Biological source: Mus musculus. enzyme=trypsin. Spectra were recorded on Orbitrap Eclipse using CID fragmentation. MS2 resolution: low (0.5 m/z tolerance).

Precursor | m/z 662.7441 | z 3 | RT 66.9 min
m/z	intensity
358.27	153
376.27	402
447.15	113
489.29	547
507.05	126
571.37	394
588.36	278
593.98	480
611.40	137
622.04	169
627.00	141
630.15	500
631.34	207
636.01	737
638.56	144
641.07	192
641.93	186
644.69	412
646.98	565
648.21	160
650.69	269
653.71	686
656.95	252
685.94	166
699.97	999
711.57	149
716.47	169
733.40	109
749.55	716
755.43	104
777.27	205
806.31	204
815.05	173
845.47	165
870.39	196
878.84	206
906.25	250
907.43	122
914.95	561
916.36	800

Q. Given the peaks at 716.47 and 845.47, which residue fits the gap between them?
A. Gap of 129.00 observed, consistent with residue mass 129.04 for glutamate (E).

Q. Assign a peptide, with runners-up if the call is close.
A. {"[TMT6plex]-QK[TMT6plex]PSLEEQVIK[TMT6plex]": "near certain"}

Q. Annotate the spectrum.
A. {"699.97": "b8++", "636.01": "b7++", "749.55": "b9++", "489.29": "y2+", "376.27": "y1+", "571.37": "b6++", "588.36": "y3+", "656.95": "precursor-H2O+++", "815.05": "y10++", "716.47": "y4+", "845.47": "y5+", "627.00": "b7-H2O++", "507.05": "b5++"}

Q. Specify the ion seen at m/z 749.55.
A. The annotation at m/z 749.55 is b9++, which stands for the first 9 residues (QKPSLEEQV), charge 2+.

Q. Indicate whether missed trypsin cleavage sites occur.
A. Zero.